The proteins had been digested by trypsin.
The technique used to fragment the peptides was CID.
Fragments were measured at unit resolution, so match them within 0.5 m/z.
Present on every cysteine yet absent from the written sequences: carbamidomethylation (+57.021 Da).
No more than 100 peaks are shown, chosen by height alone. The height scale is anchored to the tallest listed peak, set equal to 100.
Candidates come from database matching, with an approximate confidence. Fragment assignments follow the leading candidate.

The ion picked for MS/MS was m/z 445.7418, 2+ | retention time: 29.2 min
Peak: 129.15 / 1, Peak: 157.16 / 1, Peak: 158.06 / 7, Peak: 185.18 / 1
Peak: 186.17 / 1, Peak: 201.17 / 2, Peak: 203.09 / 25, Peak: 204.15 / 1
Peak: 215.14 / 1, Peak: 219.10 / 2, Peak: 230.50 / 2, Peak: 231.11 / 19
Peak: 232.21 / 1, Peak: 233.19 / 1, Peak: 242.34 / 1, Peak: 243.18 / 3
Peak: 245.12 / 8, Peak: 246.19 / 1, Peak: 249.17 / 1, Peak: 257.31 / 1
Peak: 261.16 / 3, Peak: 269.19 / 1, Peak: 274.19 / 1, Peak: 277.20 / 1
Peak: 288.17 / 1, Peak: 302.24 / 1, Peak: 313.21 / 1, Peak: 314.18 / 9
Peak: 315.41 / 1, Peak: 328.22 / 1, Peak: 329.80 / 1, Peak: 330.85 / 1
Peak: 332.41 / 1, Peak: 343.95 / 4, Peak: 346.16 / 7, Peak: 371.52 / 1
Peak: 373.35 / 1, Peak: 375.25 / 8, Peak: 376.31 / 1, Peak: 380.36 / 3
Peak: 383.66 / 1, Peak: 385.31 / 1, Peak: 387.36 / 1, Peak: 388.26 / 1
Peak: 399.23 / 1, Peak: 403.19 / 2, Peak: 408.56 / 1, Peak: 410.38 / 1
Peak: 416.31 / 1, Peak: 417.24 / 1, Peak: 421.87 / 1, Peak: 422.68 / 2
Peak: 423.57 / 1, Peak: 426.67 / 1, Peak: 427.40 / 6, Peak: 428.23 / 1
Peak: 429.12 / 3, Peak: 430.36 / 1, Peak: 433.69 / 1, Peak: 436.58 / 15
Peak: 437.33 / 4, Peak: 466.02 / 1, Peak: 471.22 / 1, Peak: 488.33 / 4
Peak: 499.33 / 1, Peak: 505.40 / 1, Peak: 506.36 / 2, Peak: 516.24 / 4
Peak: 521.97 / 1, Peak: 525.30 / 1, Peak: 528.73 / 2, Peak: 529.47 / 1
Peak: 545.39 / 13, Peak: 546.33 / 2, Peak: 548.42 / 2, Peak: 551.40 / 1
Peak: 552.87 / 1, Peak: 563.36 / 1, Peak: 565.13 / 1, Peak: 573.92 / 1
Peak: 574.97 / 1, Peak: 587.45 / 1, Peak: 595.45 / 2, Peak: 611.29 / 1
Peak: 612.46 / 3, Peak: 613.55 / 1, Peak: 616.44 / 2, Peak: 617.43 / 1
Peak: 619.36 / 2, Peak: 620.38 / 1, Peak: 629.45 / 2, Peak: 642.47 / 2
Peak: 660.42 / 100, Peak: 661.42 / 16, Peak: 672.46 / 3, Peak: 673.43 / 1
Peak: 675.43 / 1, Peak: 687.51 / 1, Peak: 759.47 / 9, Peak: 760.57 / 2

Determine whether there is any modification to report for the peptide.
No modifications to list.

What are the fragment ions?
* 375.25 = y3 +RSL
* 545.39 = y5 +GI
* 660.42 = y6 +D
* 759.47 = y7 +V
* 231.11 = b2 +MV
* 346.16 = b3 +D
* 403.19 = b4 +G
* 516.24 = b5 +I
* 672.46 = b6 +R
* 203.09 = a2
* 436.58 = p-H2O^2
* 376.31 = y3 iso1
* 546.33 = y5 iso1
* 661.42 = y6 iso1
* 673.43 = b6 iso1
* 760.57 = y7 iso1

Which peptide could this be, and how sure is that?
MVDGIRSL (confident)

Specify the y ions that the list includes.
y3, y5, y6 and y7.

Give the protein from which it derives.
Uncharacterized protein YdjO (ydjO, O34759), residues 50 to 57.

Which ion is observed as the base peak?
The peak at m/z 660.42 is assigned to y6, which represents the last 6 residues (DGIRSL), charge 1+.